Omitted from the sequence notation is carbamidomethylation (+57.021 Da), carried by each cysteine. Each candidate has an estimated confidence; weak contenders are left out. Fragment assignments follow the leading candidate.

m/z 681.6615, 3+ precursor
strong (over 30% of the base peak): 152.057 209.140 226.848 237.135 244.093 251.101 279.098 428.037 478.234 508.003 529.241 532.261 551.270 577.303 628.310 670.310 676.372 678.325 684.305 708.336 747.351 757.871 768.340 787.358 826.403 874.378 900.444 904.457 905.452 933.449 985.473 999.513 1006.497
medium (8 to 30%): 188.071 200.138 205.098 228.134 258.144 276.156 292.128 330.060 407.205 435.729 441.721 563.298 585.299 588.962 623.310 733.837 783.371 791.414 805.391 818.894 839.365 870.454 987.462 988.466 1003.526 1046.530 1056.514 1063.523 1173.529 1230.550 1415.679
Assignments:
276.156: y2
478.234: y4
577.303: y5
676.372: y6
870.454: y8
435.729: y8^2
985.473: y9
1056.514: y10
585.299: y11^2
1415.679: y13
708.336: y13^2
757.871: y14^2
826.403: y15^2
551.270: y15^3
588.962: y16^3
279.098: b2
529.241: b4
628.310: b5
874.378: b7
987.462: b8
1173.529: b10
1230.550: b11
684.305: b12^2
733.837: b13^2
783.371: b14^2
818.894: b15^2
258.144: y2-18
251.101: a2
209.140: int. HV-28
237.135: int. HV
244.093: int. ADG
988.466: b8 isotope
Ranked matches:
  DYIHVMDLADGHVVAMEK (near certain)
Modifications: none | Monoisotopic mass: 2041.9601 Da | Precursor error: +1.2 ppm | Cleavages seen: 14 of 17 | Protein: UDP-glucose 4-epimerase (galE, P09147) | Protein's organism: Escherichia coli | Measured neutral mass: 2041.963 Da | Residues whose order the peaks leave open: D1-Y2, M6-D7, E17-K18
Probably co-isolated: DRVEDATLVLSVGDEVEAK, charge 3, m/z 682.35; its peaks: y7 747.351, b7 787.358, b8 900.444, y9 933.449, b9 999.513

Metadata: Species sampled: Escherichia coli. Conditions of this sample: material: cells. The sample was digested using trypsin. Spectra were acquired by HCD fragmentation.